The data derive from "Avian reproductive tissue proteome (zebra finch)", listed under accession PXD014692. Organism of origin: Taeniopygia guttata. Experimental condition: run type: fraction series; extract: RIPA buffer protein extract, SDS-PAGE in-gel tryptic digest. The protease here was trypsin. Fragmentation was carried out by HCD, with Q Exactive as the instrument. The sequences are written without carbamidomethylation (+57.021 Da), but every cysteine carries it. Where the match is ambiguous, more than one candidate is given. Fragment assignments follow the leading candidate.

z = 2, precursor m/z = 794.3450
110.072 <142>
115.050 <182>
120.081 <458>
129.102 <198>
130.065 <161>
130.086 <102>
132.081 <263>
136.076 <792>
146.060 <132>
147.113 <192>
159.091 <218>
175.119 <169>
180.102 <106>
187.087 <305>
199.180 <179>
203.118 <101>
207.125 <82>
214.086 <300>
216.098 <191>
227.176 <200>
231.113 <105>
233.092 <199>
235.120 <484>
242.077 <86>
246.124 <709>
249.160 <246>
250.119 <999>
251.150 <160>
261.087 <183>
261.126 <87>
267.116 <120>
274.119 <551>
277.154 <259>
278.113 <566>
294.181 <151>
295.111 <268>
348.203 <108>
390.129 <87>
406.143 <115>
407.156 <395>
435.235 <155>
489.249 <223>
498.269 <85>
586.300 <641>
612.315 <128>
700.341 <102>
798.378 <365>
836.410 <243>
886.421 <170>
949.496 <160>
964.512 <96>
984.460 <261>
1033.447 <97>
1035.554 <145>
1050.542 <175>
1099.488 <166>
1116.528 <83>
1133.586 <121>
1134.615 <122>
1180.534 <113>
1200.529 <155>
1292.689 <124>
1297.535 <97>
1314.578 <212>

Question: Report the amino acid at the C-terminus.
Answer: Lysine (K).

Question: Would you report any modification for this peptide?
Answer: No.

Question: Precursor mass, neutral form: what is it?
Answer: Applying (m/z − 1.00728) × 2 yields 1586.675 Da.

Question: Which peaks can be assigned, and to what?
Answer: 120.081 -> imm. F, 129.102 -> y1-18, 130.086 -> y1-17, 147.113 -> y1, 159.091 -> imm. W, 246.124 -> a2, 274.119 -> b2, 277.154 -> y2-17, 294.181 -> y2, 498.269 -> y4, 612.315 -> y5, 798.378 -> y7, 984.460 -> y8, 1099.488 -> y9, 1200.529 -> y10, 1297.535 -> y11-17, 1314.578 -> y11

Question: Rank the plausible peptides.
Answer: SWNTDWGENGFFK [confident]

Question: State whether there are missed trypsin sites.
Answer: Missed cleavages: none.

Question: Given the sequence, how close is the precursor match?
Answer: The calculated m/z comes out at 794.3468, for an error of -2.2 ppm.

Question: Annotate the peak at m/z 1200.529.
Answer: It is y10 at m/z 1200.529: the last 10 residues (TDWGENGFFK), charge 1+.

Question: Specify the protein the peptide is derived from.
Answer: Cathepsin B (CTSB, A0A674H9J9), residues 385 to 397.